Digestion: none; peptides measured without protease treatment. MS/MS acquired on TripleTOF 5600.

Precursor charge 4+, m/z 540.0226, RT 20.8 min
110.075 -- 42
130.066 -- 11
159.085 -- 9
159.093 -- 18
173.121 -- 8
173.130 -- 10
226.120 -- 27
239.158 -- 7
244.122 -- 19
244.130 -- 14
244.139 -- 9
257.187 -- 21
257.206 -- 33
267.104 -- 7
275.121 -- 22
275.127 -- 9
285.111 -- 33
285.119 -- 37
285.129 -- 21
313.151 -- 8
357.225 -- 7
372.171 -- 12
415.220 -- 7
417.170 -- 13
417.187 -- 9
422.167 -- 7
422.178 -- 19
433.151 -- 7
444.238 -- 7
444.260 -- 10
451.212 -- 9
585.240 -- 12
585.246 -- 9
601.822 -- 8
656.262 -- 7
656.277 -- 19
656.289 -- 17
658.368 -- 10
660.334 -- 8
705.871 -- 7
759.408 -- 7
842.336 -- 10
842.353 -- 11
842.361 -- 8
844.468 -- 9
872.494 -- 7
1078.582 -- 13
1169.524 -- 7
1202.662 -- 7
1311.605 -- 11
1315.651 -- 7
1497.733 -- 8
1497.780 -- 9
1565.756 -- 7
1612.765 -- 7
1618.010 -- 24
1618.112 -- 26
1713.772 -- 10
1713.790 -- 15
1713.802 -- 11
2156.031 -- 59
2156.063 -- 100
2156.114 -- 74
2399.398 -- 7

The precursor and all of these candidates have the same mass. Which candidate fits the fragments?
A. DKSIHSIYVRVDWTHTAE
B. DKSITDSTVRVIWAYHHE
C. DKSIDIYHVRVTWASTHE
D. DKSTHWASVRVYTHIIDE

B, i.e. DKSITDSTVRVIWAYHHE. Looking at matched b and y ions, we get 3 for A, 13 for B, 4 for C and 1 for D.

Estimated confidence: 0.99
Fragment matches: 285.12 is y2 +HE, 422.18 is y3 +H, 585.24 is y4 +Y, 656.28 is y5 +A, 842.36 is y6 +W, 705.87 is y11²⁺, 1497.78 is y12 +S, 1612.77 is y13 +D, 1713.80 is y14 +T, 244.13 is b2 +DK, 444.24 is b4 +SI, 601.82 is b11²⁺, 658.37 is b12²⁺ +I, 267.10 is y2-H2O, 226.12 is b2-H2O, 313.15 is b3-H2O, 357.23 is int(TVR), 159.09 is W immonium